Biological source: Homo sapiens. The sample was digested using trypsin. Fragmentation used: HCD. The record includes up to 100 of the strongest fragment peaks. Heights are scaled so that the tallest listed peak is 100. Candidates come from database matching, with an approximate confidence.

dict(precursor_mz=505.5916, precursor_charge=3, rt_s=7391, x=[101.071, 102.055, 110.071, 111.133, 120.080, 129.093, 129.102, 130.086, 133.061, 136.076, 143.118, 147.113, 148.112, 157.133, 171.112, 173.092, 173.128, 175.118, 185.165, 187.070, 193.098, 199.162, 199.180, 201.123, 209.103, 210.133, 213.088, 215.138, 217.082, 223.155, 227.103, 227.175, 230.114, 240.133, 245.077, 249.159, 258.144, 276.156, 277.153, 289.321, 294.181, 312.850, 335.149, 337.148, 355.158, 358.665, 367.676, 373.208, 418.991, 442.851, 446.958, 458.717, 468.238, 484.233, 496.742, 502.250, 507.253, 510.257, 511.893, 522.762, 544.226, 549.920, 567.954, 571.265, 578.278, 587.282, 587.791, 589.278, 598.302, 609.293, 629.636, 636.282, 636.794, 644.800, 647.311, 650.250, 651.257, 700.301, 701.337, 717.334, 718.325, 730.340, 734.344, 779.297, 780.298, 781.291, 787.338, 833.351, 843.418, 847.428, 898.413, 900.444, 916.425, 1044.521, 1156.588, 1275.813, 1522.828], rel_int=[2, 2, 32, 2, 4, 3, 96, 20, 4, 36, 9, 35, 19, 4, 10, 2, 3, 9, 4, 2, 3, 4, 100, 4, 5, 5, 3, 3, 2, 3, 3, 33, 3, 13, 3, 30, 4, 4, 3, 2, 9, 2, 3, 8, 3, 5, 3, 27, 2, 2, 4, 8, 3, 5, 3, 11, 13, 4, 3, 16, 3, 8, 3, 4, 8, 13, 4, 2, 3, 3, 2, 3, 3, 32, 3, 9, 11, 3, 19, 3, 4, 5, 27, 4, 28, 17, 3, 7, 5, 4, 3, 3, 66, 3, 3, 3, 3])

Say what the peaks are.
y1 +K = 147.11 | y2 +E = 276.16 | y3 +P = 373.21 | y4 +E = 502.25 | y6 +TD = 718.33 | y8 +PT = 916.43 | y8++ = 458.72 | y9 +K = 1044.52 | y9++ = 522.76 | y10++ +E = 587.28 | y11++ +N[+0.9840] = 644.80 | y12++ +L = 701.34 | b2 +IL = 227.18 | y1-H2O = 129.10 | y1-NH3 = 130.09 | y2-H2O = 258.14 | y8-H2O = 898.41 | y10-H2O++ = 578.28 | y11-NH3++ = 636.28 | a2 = 199.18 | int(TD) = 217.08 | int(EP) = 227.10 | int(N[+0.9840]E) = 245.08 | int(PTTDE) = 544.23 | Imm-E = 102.06

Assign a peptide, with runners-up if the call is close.
1. ILN[+0.9840]EKPTTDEPEK, 99%

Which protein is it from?
STE20-like serine/threonine-protein kinase (SLK, Q9H2G2), residues 380 to 392.

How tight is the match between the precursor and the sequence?
The deviation from the calculated m/z of 505.5910 is +1.2 ppm.

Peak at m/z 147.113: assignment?
What appears at m/z 147.113 is y1, namely the last residue (K), charge 1+.